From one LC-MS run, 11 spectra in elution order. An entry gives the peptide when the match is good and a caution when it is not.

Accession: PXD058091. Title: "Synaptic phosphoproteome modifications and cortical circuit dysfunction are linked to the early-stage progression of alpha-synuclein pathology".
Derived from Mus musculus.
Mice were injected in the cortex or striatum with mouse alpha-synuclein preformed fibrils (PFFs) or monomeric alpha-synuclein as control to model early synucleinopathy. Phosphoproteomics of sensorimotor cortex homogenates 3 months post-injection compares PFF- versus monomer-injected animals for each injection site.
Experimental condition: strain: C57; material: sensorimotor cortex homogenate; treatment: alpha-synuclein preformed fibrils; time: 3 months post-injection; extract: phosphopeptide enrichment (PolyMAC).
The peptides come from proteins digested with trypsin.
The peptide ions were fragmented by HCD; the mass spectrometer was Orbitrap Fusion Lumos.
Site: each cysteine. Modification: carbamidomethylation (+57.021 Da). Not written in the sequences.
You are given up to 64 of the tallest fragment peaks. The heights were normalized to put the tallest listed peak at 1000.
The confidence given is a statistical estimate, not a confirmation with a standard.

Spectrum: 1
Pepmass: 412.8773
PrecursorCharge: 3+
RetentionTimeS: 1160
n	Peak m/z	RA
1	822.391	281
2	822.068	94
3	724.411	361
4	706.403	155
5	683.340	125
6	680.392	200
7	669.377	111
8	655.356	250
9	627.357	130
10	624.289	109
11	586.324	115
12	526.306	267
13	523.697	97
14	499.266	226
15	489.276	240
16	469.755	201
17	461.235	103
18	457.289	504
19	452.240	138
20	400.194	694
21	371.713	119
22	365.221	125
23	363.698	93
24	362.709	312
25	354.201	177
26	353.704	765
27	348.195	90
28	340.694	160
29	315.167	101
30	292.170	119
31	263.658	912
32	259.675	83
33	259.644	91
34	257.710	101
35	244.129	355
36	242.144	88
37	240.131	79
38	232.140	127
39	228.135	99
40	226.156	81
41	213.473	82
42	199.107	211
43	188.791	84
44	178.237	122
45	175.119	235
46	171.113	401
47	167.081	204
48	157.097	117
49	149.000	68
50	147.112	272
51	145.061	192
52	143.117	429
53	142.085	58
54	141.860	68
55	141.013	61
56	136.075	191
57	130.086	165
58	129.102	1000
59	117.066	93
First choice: SGVAVPTS[Phospho]PKGR picked at isotope +1
Assignment confidence: confident, 99%
PTMs: phosphorylation on S8; Molecular formula: C49H87N16O19P; Matched intensity: 33%
Annotation:
* 117.066 = a2
* 145.061 = b2
* 175.119 = y1
* 228.135 = int GVA
* 232.140 = y2
* 244.129 = b3
* 263.658 = y5-H3PO4 2+
* 315.167 = b4
* 362.709 = y7-H3PO4 2+
* 457.289 = y4
* 461.235 = y8 2+
* 526.306 = y5-H3PO4
* 624.289 = y5
* 627.357 = y6-H3PO4
* 724.411 = y7-H3PO4
* 822.391 = y7

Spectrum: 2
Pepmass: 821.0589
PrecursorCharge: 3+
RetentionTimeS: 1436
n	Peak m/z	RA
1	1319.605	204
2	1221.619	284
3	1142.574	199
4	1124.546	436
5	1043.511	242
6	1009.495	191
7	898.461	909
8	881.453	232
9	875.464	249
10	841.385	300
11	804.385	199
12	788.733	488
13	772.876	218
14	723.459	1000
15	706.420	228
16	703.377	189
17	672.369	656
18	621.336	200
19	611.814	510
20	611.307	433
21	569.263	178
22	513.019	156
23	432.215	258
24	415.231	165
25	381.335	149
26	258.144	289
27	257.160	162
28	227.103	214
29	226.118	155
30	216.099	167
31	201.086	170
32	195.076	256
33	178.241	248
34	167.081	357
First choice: KTSNSVEKT[Phospho]PSPPEPEPAGTAQK picked at isotope +1
Assignment confidence: unlikely, 20%
Other candidates: KTSNSVEKTPS[Phospho]PPEPEPAGTAQK picked at isotope +1, unlikely, 20%; KTSNS[Phospho]VEKTPSPPEPEPAGTAQK picked at isotope +1, unlikely, 5%; KT[Phospho]SNSVEKTPSPPEPEPAGTAQK picked at isotope +1, unlikely, 5%
The peaks do not settle the modification site.
Annotation (first sequence):
* 226.118 = int PAG
* 257.160 = y2-H2O
* 258.144 = y2-NH3
* 611.307 = y12 2+
* 611.814 = y12 2+ isotope
* 672.369 = y7
* 881.453 = y9-NH3
* 898.461 = y9
* 1009.495 = y10-H2O
* 1124.546 = y11
* 1221.619 = y12
* 1319.605 = b12-NH3

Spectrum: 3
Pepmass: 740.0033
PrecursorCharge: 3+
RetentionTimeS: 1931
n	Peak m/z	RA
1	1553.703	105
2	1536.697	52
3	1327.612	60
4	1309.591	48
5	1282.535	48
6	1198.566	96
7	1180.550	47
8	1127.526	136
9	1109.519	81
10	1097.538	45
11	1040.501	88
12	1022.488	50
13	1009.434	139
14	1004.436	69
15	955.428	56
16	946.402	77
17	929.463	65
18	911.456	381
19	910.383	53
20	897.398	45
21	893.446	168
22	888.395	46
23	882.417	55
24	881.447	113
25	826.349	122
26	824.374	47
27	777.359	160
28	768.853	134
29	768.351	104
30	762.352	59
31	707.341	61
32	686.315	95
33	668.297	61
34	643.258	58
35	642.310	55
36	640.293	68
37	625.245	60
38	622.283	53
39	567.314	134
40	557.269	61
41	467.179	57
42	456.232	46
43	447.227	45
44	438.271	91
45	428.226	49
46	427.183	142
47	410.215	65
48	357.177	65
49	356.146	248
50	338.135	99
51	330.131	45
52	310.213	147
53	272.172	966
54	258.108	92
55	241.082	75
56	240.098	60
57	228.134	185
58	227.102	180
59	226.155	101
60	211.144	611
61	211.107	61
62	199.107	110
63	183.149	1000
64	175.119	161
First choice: PIVQEPEEASEPKEESS[Phospho]PR
Assignment confidence: probable, 85%
Other candidates: PIVQEPEEASEPKEES[Phospho]SPR, unlikely, 10%
The peaks do not settle the modification site.
PTMs: phosphorylation on S17; Molecular formula: C90H145N24O39P; Precursor mass error: +1.9 ppm; Matched intensity: 76%
Annotation (first sequence):
* 175.119 = y1
* 183.149 = a2
* 199.107 = int EP-CO
* 211.144 = b2
* 226.155 = int PK
* 227.102 = int EP
* 228.134 = int VQ
* 240.098 = int QE-H2O
* 258.108 = int QE
* 272.172 = y2
* 310.213 = b3
* 330.131 = int EEA
* 338.135 = int EPE-H2O
* 356.146 = int EPE
* 357.177 = int VQE
* 427.183 = int PEEA
* 428.226 = y4-H3PO4
* 438.271 = b4
* 456.232 = y8-H3PO4 2+
* 557.269 = y5-H3PO4
* 567.314 = b5
* 643.258 = int PEEASE
* 686.315 = y6-H3PO4
* 707.341 = parent-H3PO4 3+
* 777.359 = y14-H3PO4 2+
* 826.349 = y14 2+
* 911.456 = y8-H3PO4
* 1004.436 = y17 2+
* 1009.434 = y8
* 1040.501 = y9-H3PO4
* 1127.526 = y10-H3PO4
* 1198.566 = y11-H3PO4
* 1327.612 = y12-H3PO4
* 1553.703 = y14-H3PO4

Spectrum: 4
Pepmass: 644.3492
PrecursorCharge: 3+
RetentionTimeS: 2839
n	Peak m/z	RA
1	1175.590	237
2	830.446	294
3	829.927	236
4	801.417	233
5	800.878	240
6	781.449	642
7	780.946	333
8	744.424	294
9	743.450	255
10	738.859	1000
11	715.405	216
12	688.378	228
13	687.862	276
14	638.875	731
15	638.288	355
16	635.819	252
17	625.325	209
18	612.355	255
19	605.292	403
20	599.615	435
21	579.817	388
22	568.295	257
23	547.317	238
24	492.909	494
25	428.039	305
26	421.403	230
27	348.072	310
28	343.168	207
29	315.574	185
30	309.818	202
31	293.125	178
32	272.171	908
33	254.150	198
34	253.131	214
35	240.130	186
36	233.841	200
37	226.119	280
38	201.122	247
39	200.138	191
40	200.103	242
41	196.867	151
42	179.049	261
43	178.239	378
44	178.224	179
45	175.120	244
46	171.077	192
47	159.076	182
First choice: ASIGNIALSPSPVRKS[Phospho]PR picked at isotope +1
Assignment confidence: possible, 40%
Other candidates: ASIGNIALS[Phospho]PSPVRKSPR picked at isotope +1, unlikely, 25%; ASIGNIALSPS[Phospho]PVRKSPR picked at isotope +1, unlikely, 15%
The peaks do not settle the modification site.
Annotation (first sequence):
* 159.076 = b2
* 175.120 = y1
* 254.150 = b3-H2O
* 272.171 = y2
* 638.875 = y12-H3PO4 2+
* 687.862 = y12 2+
* 780.946 = b16-H3PO4 2+
* 781.449 = b16-H3PO4 2+ isotope
* 801.417 = y14 2+
* 829.927 = b16 2+

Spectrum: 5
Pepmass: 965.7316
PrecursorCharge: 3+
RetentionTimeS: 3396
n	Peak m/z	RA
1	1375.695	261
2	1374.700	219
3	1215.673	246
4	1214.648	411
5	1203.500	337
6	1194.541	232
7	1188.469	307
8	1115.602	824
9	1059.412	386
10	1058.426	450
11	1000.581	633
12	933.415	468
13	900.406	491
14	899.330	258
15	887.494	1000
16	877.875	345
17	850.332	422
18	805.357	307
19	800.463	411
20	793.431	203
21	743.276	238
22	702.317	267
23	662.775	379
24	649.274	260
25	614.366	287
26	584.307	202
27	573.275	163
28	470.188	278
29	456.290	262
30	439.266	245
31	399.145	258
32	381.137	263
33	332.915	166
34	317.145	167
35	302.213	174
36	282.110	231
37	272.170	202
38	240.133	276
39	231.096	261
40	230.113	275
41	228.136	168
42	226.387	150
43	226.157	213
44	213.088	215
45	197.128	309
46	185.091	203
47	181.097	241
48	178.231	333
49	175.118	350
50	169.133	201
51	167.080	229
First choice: TEAMTRDS[Phospho]S[Phospho]DEHCVDISSVGTPLAR picked at isotope +1
Assignment confidence: possible, 55%
Other candidates: TEAMT[Phospho]RDS[Phospho]SDEHCVDISSVGTPLAR picked at isotope +1, unlikely, 10%; TEAMT[Phospho]RDSS[Phospho]DEHCVDISSVGTPLAR picked at isotope +1, unlikely, 10%; T[Phospho]EAMTRDSS[Phospho]DEHCVDISSVGTPLAR picked at isotope +1, unlikely, 5%
The peaks do not settle the modification site.
Annotation (first sequence):
* 175.118 = y1
* 213.088 = b2-H2O
* 231.096 = b2
* 439.266 = y4-NH3
* 456.290 = y4
* 614.366 = y6
* 800.463 = y8
* 805.357 = b7
* 887.494 = y9
* 1000.581 = y10
* 1115.602 = y11
* 1374.700 = y13
* 1375.695 = y13 isotope

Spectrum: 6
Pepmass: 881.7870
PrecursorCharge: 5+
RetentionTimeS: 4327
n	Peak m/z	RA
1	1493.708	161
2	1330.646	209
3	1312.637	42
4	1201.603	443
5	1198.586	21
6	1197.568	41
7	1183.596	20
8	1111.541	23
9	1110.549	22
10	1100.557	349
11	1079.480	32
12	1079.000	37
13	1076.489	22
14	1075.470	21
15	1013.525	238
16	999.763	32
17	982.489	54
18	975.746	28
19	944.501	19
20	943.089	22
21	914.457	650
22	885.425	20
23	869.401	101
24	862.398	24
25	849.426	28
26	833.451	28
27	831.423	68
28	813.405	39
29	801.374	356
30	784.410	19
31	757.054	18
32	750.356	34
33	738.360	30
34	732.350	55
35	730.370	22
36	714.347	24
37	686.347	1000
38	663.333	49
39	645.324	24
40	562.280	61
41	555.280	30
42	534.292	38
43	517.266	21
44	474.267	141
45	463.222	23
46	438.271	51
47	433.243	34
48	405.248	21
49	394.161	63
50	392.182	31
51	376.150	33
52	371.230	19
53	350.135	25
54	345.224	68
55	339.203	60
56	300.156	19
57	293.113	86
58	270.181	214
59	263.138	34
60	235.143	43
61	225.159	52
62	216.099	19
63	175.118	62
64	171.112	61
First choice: ARS[Phospho]AS[Phospho]QDRLEDVTTHHPWPCSTSQDALSQLGQEGWHR picked at isotope +1
Assignment confidence: unlikely, 10%
Other candidates: ARS[Phospho]ASQDRLEDVT[Phospho]THHPWPCSTSQDALSQLGQEGWHR picked at isotope +1, unlikely, 10%; ARS[Phospho]ASQDRLEDVTT[Phospho]HHPWPCSTSQDALSQLGQEGWHR picked at isotope +1, unlikely, 5%; ARSAS[Phospho]QDRLEDVT[Phospho]THHPWPCSTSQDALSQLGQEGWHR picked at isotope +1, unlikely, 5%
The peaks do not settle the modification site.
Annotation (first sequence):
* 175.118 = y1
* 555.280 = y4
* 869.401 = y7
* 982.489 = y8
* 1075.470 = b18-H3PO4 2+
* 1079.000 = y19 2+
* 1110.549 = y9
* 1197.568 = y10

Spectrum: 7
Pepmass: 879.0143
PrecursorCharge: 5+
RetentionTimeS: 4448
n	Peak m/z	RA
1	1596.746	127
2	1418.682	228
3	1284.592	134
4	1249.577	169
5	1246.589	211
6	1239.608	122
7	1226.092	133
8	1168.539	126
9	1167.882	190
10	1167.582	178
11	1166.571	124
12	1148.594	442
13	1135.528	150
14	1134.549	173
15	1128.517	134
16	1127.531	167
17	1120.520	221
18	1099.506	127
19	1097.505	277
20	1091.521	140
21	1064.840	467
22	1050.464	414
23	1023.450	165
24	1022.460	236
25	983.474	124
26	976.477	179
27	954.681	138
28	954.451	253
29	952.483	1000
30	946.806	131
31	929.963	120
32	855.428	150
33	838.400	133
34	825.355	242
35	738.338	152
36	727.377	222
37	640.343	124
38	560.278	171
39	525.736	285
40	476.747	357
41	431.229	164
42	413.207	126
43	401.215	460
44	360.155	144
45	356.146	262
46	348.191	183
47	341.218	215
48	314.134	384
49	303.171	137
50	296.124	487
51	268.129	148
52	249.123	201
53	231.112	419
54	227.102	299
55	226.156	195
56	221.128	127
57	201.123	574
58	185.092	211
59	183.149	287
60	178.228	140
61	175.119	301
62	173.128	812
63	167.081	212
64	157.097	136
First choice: SLFTEPSEPLPEEPKLEGMAFHHCHKDPVPQSGLS[Phospho]PER picked at isotope +1
Assignment confidence: probable, 90%
PTMs: phosphorylation on S35; Molecular formula: C190H290N51O63PS2; Matched intensity: 64%
Annotation:
* 157.097 = int PS-CO
* 167.081 = int PS-H2O
* 173.128 = a2
* 175.119 = y1
* 185.092 = int PS
* 201.123 = b2
* 221.128 = int FT-CO
* 226.156 = int PK
* 227.102 = int EP
* 231.112 = int FT-H2O
* 249.123 = int FT
* 296.124 = int EPS-H2O
* 314.134 = int EPS
* 348.191 = b3
* 356.146 = int PEE
* 401.215 = y3
* 431.229 = b4-H2O
* 476.747 = y9-H3PO4 2+
* 525.736 = y9 2+
* 560.278 = b5-H2O
* 640.343 = y6-H3PO4
* 727.377 = y7-H3PO4
* 825.355 = y7
* 855.428 = y8-H3PO4
* 952.483 = y9-H3PO4
* 1022.460 = y17-NH3 2+
* 1050.464 = y9
* 1148.594 = y11-H3PO4
* 1246.589 = y11
* 1249.577 = y22-H3PO4 2+
* 1418.682 = y25-H3PO4 2+
* 1596.746 = y27 2+

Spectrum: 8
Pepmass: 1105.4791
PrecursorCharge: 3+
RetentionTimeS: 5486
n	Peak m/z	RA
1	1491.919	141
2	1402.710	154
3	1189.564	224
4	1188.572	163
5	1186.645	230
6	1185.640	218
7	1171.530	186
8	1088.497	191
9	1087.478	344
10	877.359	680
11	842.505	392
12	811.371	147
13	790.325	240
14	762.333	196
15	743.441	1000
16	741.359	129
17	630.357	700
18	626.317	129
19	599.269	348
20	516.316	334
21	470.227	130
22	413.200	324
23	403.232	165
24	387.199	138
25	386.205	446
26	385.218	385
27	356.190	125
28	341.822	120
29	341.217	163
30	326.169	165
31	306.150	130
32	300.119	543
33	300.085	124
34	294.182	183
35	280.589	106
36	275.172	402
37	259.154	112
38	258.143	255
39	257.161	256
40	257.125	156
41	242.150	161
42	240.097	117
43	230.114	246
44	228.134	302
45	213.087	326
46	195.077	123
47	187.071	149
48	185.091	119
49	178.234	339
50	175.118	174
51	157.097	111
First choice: SPDLGEYDPLTQADSDES[Phospho]EDDLVLNLQQK
Assignment confidence: possible, 55%
Other candidates: SPDLGEYDPLTQADS[Phospho]DESEDDLVLNLQQK, unlikely, 30%; SPDLGEYDPLT[Phospho]QADSDESEDDLVLNLQQK, unlikely, 15%
The peaks do not settle the modification site.
Annotation (first sequence):
* 157.097 = a2
* 185.091 = b2
* 187.071 = int GE
* 213.087 = int PD
* 228.134 = int LN
* 230.114 = int TQ
* 242.150 = int LQ
* 257.125 = int QQ
* 257.161 = y2-H2O
* 258.143 = y2-NH3
* 275.172 = y2
* 300.119 = b3
* 326.169 = int PDL
* 341.217 = int LNL
* 356.190 = int NLQ
* 385.218 = y3-H2O
* 386.205 = y3-NH3
* 403.232 = y3
* 413.200 = b4
* 470.227 = b5
* 516.316 = y4
* 599.269 = b6
* 626.317 = int PLTQAD
* 630.357 = y5
* 741.359 = y12 2+
* 743.441 = y6
* 762.333 = b7
* 842.505 = y7
* 877.359 = b8
* 1087.478 = b10
* 1185.640 = y10
* 1186.645 = y10 isotope

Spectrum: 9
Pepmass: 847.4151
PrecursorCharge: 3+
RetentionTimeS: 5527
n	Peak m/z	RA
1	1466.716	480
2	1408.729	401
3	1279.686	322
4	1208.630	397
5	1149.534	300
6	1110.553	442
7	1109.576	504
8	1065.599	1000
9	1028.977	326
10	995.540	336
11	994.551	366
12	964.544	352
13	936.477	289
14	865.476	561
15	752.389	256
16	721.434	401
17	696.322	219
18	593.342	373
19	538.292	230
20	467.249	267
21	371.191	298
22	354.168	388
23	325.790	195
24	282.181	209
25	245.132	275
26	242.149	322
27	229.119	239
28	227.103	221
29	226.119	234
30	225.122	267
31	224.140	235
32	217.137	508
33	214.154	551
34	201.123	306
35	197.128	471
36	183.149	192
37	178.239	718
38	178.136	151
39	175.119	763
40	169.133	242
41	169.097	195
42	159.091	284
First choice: QLELACETQEEVDSWKASFLR picked at isotope +1
Assignment confidence: probable, 90%
PTMs: only the fixed ones; Molecular formula: C110H171N29O38S; Matched intensity: 46%
Annotation:
* 159.091 = imm(W)
* 175.119 = y1
* 201.123 = int EV-CO
* 214.154 = a2
* 224.140 = b2-H2O
* 225.122 = b2-NH3
* 229.119 = int EV
* 242.149 = b2
* 354.168 = b3-NH3
* 371.191 = b3
* 467.249 = b4-NH3
* 538.292 = b5-NH3
* 593.342 = y5
* 721.434 = y6
* 994.551 = y8
* 1109.576 = y9
* 1149.534 = y19 2+
* 1208.630 = y10
* 1466.716 = y12

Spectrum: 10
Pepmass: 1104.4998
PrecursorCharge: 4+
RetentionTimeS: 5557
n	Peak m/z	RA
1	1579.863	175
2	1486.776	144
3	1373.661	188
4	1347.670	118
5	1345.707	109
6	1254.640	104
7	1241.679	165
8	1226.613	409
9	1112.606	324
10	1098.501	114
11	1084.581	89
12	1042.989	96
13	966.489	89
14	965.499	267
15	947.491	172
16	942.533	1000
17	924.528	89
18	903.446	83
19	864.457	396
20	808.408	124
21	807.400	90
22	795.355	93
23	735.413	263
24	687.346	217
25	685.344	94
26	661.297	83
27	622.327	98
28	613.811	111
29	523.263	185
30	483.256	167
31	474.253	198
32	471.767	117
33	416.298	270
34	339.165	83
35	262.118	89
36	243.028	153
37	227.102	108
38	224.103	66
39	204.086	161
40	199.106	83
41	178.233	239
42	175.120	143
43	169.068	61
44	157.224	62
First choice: RPPGDVLETFNFLENADDS[Phospho]DEEENDMIEGIPEGKDKLR picked at isotope +1
Assignment confidence: likely, 75%
Other candidates: RPPGDVLETFNFLENADDS[Phospho]DEEEN[Deamidated]DMIEGIPEGKDKLR, unlikely, 5%; RPPGDVLETFNFLEN[Deamidated]ADDS[Phospho]DEEENDMIEGIPEGKDKLR, unlikely, 5%
The 1 Da shift has two readings: isotope or deamidation.
Annotation (first sequence):
* 175.120 = y1
* 199.106 = int PE-CO
* 227.102 = int PE
* 262.118 = int FN
* 416.298 = y3
* 471.767 = y8 2+
* 474.253 = b9-H2O 2+
* 483.256 = b9 2+
* 523.263 = b5
* 613.811 = b11 2+
* 622.327 = b6
* 687.346 = b12 2+
* 735.413 = b7
* 795.355 = y20 3+
* 808.408 = b14 2+
* 864.457 = b8
* 924.528 = y8-H2O
* 942.533 = y8
* 947.491 = b9-H2O
* 965.499 = b9
* 1042.989 = y18-NH3 2+
* 1226.613 = b11
* 1241.679 = y11
* 1373.661 = b12
* 1486.776 = b13

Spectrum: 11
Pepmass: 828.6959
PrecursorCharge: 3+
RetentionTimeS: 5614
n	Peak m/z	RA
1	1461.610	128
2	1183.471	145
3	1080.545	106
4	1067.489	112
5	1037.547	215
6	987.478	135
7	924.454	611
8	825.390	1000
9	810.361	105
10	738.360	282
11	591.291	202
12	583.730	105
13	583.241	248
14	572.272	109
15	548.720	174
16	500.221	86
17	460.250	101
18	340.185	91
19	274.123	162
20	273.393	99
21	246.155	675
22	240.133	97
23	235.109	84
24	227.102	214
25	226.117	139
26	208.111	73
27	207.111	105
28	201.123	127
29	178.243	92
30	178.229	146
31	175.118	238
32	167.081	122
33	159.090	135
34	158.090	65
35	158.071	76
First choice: SS[Phospho]PCLDRDNSSFLVSFMVDAR picked at isotope +1
Assignment confidence: possible, 55%
Other candidates: SSPCLDRDNS[Phospho]SFLVSFMVDAR picked at isotope +1, unlikely, 15%; S[Phospho]SPCLDRDNSSFLVSFMVDAR picked at isotope +1, unlikely, 10%; SSPCLDRDNSS[Phospho]FLVSFMVDAR picked at isotope +1, unlikely, 10%
The peaks do not settle the modification site.
Annotation (first sequence):
* 158.090 = y1-NH3
* 175.118 = y1
* 207.111 = int SF-CO
* 235.109 = int SF
* 246.155 = y2
* 274.123 = int CL
* 460.250 = y4
* 591.291 = y5
* 738.360 = y6
* 825.390 = y7
* 924.454 = y8
* 1037.547 = y9